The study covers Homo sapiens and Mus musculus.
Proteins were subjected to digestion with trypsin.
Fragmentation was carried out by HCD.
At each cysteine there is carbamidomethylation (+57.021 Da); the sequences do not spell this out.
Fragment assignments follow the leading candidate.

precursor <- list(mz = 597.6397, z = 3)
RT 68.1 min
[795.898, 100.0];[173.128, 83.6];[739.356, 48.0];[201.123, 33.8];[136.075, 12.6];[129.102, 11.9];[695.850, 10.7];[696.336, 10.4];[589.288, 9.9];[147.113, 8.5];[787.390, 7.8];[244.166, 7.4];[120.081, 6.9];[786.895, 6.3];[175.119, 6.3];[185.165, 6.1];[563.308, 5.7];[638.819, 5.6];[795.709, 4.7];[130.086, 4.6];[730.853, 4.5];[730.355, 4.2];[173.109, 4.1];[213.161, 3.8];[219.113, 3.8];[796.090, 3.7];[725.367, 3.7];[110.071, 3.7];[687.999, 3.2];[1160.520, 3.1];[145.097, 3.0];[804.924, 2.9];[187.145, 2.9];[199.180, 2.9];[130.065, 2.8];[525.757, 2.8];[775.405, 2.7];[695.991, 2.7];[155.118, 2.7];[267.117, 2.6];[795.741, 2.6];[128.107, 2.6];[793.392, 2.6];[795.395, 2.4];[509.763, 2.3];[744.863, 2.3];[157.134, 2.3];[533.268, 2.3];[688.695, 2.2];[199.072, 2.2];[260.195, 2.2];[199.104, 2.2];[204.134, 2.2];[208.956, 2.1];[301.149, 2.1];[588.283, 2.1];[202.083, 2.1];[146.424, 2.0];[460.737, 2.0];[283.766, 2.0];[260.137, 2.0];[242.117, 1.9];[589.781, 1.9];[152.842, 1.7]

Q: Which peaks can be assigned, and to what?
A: 173.128 = a2 | 175.119 = y1 | 185.165 = internal VL-28 | 201.123 = b2 | 202.083 = internal SN | 213.161 = internal VL | 301.149 = internal SNV | 460.737 = y7^2 | 563.308 = y4 | 589.288 = y9^2 | 638.819 = y10^2 | 730.355 = y12-18^2 | 730.853 = y12-18^2 iso1 | 739.356 = y12^2 | 786.895 = y13-18^2 | 787.390 = y13-17^2 | 795.898 = y13^2

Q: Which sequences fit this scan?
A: TVLSNVQEELDRMTR 99%

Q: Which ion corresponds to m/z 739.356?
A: m/z 739.356 is due to y12^2, that is, the last 12 residues (SNVQEELDRMTR), charge 2+.